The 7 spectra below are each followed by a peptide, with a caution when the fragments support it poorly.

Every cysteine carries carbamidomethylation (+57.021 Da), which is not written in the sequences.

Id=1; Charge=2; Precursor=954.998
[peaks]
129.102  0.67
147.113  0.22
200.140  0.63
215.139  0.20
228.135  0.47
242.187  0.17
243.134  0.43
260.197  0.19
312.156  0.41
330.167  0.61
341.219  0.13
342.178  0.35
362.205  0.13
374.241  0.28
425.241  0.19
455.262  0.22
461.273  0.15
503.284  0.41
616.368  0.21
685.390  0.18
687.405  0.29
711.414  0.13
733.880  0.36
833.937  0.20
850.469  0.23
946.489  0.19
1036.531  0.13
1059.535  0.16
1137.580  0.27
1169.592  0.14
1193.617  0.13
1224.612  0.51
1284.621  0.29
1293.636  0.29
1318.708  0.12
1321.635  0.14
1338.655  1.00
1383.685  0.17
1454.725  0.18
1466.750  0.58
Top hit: not identified

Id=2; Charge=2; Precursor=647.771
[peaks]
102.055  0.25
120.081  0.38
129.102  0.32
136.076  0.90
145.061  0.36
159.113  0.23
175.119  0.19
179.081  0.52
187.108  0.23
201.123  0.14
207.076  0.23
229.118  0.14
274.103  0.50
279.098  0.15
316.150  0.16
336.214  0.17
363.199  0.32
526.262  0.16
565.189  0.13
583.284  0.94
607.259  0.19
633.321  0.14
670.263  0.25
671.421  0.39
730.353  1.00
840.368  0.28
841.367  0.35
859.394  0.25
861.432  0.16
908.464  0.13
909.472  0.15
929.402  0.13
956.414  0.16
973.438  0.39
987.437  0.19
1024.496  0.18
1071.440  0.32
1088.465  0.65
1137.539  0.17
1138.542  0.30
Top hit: [Acetyl]-YDNEFGYSTR picked at isotope +1
Match probability: 0.90
Monoisotopic mass: 1292.5309 Da
Matched peaks:
imm(E) 102.055
imm(F) 120.081
imm(Y) 136.076
y1 175.119
y3 363.199
y4 526.262
y5 583.284
y6 730.353
y7 859.394
y8-17 956.414
y8 973.438
y9-17 1071.440
y9 1088.465

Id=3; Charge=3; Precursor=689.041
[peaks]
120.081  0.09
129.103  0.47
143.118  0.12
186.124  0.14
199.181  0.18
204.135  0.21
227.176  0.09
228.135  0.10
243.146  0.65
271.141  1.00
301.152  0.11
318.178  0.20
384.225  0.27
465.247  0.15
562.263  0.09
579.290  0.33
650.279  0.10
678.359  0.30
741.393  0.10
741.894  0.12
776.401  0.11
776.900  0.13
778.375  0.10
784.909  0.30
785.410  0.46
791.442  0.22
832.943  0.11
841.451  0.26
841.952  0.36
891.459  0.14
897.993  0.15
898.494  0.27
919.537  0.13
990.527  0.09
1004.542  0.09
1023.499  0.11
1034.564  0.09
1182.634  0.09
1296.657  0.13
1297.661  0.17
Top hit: [Acetyl]-GGIILSGKDFDKLVNFNGK picked at isotope +1
Match probability: 0.99
Monoisotopic mass: 2063.1051 Da
Matched peaks:
imm(F) 120.081
y1-18 129.103
y2-18 186.124
y2 204.135
y3-17 301.152
y3 318.178
y4 465.247
y5-17 562.263
y5 579.290
y6 678.359
y13(2+) 741.393
y13(2+) 13C 741.894
y14-17(2+) 776.401
y14-17(2+) 13C 776.900
y14(2+) 784.909
y14(2+) 13C 785.410
y7 791.442
y15-17(2+) 832.943
y15(2+) 841.451
y15(2+) 13C 841.952
y16(2+) 897.993
y16(2+) 13C 898.494
y8 919.537
y9 1034.564
y11 1296.657
y11 13C 1297.661

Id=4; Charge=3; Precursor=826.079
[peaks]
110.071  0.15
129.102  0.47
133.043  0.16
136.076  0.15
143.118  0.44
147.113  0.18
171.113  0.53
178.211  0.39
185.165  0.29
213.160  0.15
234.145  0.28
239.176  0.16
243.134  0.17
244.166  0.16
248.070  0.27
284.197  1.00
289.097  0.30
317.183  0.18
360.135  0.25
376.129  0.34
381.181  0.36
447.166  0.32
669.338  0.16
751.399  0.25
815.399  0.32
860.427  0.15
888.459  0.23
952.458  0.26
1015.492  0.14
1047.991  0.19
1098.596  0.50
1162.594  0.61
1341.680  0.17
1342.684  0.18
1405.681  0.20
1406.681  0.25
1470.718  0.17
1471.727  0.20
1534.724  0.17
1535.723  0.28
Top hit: not identified

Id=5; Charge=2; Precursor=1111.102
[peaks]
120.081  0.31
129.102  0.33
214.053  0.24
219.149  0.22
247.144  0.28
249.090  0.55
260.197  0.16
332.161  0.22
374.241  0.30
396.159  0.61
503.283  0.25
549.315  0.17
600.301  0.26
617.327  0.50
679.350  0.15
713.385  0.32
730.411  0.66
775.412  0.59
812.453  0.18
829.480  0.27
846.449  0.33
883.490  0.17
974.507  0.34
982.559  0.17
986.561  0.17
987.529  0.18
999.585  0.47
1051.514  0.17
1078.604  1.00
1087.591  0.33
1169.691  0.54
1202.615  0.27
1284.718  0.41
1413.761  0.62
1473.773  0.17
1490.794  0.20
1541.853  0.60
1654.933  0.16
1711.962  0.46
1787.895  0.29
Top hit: TM[Oxidation]FLGLKEDGLGLVLNENLK picked at isotope +1
Match probability: 0.99
Monoisotopic mass: 2219.1872 Da
Matched peaks:
imm(F) 120.081
y1-18 129.102
b2 249.090
y2 260.197
b3-64 332.161
y3 374.241
b3 396.159
y4 503.283
y5-17 600.301
y5 617.327
b6 679.350
y6-17 713.385
y6 730.411
y7-17 812.453
y7 829.480
y9-17 982.559
y18(2+) 986.561
b9-64 987.529
y9 999.585
b9 1051.514
precursor-64(2+) 1078.604
y11 1169.691
y12 1284.718
y13 1413.761
b14-17 1473.773
b14 1490.794
y14 1541.853
y15 1654.933
y16 1711.962

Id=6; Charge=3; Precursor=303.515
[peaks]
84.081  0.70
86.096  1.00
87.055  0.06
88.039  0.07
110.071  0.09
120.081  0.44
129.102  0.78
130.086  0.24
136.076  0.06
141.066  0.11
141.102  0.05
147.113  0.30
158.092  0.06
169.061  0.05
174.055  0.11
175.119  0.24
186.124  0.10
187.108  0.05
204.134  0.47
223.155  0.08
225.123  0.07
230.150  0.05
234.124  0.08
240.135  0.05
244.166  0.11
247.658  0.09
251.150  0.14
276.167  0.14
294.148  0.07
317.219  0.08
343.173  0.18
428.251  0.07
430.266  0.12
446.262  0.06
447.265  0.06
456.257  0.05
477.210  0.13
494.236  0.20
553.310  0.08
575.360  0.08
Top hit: unassigned

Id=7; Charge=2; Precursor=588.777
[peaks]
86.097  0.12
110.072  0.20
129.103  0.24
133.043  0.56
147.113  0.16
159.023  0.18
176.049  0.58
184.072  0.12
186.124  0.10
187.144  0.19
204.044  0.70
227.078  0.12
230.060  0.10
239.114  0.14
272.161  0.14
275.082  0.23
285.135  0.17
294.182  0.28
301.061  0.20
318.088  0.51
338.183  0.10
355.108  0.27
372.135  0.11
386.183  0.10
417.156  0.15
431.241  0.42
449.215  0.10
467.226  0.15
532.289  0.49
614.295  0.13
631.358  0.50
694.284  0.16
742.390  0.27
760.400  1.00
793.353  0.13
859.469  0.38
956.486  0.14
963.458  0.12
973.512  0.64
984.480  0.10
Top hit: [Acetyl]-CN[Deamidated]VEVTHFK
Match probability: 0.80
Also possible: [Acetyl]-CNVEVTHFK picked at isotope +1 (0.05)
Deamidation and a 13C precursor both add about 1 Da.
Matched peaks (top candidate):
imm(H) 110.072
y1-18 129.103
imm(C(cam)) 133.043
y1 147.113
internal-TH 239.114
internal-HF 285.135
y2 294.182
internal-VTH 338.183
internal-THF 386.183
y3 431.241
internal-EVTH 467.226
y4 532.289
y5 631.358
y6-18 742.390
y6 760.400
y7 859.469
y8-18 956.486

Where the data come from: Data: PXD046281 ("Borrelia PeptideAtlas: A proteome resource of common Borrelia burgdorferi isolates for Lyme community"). Sample from Borreliella burgdorferi. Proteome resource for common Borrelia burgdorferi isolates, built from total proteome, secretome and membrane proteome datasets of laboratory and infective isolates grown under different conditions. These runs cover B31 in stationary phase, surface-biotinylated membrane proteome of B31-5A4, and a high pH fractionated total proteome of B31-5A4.